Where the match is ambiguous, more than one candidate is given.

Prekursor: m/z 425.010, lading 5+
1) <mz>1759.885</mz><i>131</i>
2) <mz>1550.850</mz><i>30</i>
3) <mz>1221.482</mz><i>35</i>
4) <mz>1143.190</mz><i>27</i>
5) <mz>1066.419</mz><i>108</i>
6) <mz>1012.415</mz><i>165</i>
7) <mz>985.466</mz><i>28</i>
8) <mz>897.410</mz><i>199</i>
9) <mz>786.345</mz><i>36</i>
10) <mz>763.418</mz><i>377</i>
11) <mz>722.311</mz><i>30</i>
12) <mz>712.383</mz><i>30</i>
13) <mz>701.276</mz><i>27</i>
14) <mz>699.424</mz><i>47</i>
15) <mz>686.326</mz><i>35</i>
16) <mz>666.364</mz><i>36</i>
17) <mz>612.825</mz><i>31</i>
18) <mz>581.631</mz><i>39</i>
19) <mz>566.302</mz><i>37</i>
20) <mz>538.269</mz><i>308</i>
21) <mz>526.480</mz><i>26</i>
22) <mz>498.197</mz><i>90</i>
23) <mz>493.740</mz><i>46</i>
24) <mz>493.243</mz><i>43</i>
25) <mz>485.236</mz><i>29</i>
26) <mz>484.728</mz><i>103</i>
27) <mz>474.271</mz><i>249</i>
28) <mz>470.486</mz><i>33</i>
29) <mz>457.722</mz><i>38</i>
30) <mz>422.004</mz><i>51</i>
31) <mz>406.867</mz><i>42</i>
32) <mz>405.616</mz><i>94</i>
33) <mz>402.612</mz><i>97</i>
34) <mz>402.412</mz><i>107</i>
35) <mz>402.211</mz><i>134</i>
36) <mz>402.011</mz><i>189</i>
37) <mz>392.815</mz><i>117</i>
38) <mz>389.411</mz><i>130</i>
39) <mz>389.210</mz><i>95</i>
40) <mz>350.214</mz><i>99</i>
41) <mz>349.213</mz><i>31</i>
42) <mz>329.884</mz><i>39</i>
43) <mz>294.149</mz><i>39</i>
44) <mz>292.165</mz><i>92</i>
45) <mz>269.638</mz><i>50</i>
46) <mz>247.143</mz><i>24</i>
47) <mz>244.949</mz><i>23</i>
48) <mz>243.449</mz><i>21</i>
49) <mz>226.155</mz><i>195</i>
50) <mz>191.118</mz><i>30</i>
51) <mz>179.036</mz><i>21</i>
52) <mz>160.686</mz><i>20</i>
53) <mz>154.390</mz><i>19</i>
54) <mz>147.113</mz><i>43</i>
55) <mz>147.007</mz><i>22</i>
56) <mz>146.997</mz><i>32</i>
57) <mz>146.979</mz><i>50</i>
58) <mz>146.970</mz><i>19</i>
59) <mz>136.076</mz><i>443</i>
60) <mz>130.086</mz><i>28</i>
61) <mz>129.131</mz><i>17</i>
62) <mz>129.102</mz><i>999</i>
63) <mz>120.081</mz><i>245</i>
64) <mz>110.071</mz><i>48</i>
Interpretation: KYS(+79.97)TSHLDAFKPKPFM(+15.99)K, 0.40; alternatively KYSTS(+79.97)HLDAFKPKPFM(+15.99)K, 0.40; alternatively KYST(+79.97)SHLDAFKPKPFM(+15.99)K, 0.15
Positional isomers that this scan does not fully resolve.
Source protein: Uncharacterized protein (A0A913XAP5); Protein's organism: Exaiptasia diaphana; Observed mass: 2120.014 Da
Assignments, taking the likeliest candidate:
1) <mz>1759.885</mz><i>131</i> [?]
2) <mz>1550.850</mz><i>30</i> [?]
3) <mz>1221.482</mz><i>35</i> [?]
4) <mz>1143.190</mz><i>27</i> [?]
5) <mz>1066.419</mz><i>108</i> [b9-17]
6) <mz>1012.415</mz><i>165</i> [b8]
7) <mz>985.466</mz><i>28</i> [b9-98]
8) <mz>897.410</mz><i>199</i> [?]
9) <mz>786.345</mz><i>36</i> [?]
10) <mz>763.418</mz><i>377</i> [y6]
11) <mz>722.311</mz><i>30</i> [?]
12) <mz>712.383</mz><i>30</i> [?]
13) <mz>701.276</mz><i>27</i> [?]
14) <mz>699.424</mz><i>47</i> [?]
15) <mz>686.326</mz><i>35</i> [b6-98]
16) <mz>666.364</mz><i>36</i> [y5]
17) <mz>612.825</mz><i>31</i> [y10^2+]
18) <mz>581.631</mz><i>39</i> [?]
19) <mz>566.302</mz><i>37</i> [?]
20) <mz>538.269</mz><i>308</i> [y4]
21) <mz>526.480</mz><i>26</i> [?]
22) <mz>498.197</mz><i>90</i> [b8-17^2+]
23) <mz>493.740</mz><i>46</i> [b9-98^2+ 13C]
24) <mz>493.243</mz><i>43</i> [b9-98^2+]
25) <mz>485.236</mz><i>29</i> [?]
26) <mz>484.728</mz><i>103</i> [?]
27) <mz>474.271</mz><i>249</i> [y4-64]
28) <mz>470.486</mz><i>33</i> [?]
29) <mz>457.722</mz><i>38</i> [b8-98^2+]
30) <mz>422.004</mz><i>51</i> [?]
31) <mz>406.867</mz><i>42</i> [?]
32) <mz>405.616</mz><i>94</i> [?]
33) <mz>402.612</mz><i>97</i> [?]
34) <mz>402.412</mz><i>107</i> [?]
35) <mz>402.211</mz><i>134</i> [?]
36) <mz>402.011</mz><i>189</i> [?]
37) <mz>392.815</mz><i>117</i> [?]
38) <mz>389.411</mz><i>130</i> [?]
39) <mz>389.210</mz><i>95</i> [?]
40) <mz>350.214</mz><i>99</i> [?]
41) <mz>349.213</mz><i>31</i> [?]
42) <mz>329.884</mz><i>39</i> [?]
43) <mz>294.149</mz><i>39</i> [y2]
44) <mz>292.165</mz><i>92</i> [b2]
45) <mz>269.638</mz><i>50</i> [y4^2+]
46) <mz>247.143</mz><i>24</i> [?]
47) <mz>244.949</mz><i>23</i> [?]
48) <mz>243.449</mz><i>21</i> [?]
49) <mz>226.155</mz><i>195</i> [?]
50) <mz>191.118</mz><i>30</i> [?]
51) <mz>179.036</mz><i>21</i> [?]
52) <mz>160.686</mz><i>20</i> [?]
53) <mz>154.390</mz><i>19</i> [?]
54) <mz>147.113</mz><i>43</i> [y1]
55) <mz>147.007</mz><i>22</i> [?]
56) <mz>146.997</mz><i>32</i> [?]
57) <mz>146.979</mz><i>50</i> [?]
58) <mz>146.970</mz><i>19</i> [?]
59) <mz>136.076</mz><i>443</i> [imm(Y)]
60) <mz>130.086</mz><i>28</i> [y1-17]
61) <mz>129.131</mz><i>17</i> [?]
62) <mz>129.102</mz><i>999</i> [y1-18]
63) <mz>120.081</mz><i>245</i> [imm(F)]
64) <mz>110.071</mz><i>48</i> [imm(H)]

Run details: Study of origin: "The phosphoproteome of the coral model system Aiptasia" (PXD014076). Sample species: Exaiptasia diaphana. Recorded for this sample: material: whole anemones; extract: TiO2 phosphopeptide enrichment after high pH fractionation. enzyme=trypsin. Processing: isotope clusters collapsed and converted to charge 1; other peaks left as measured.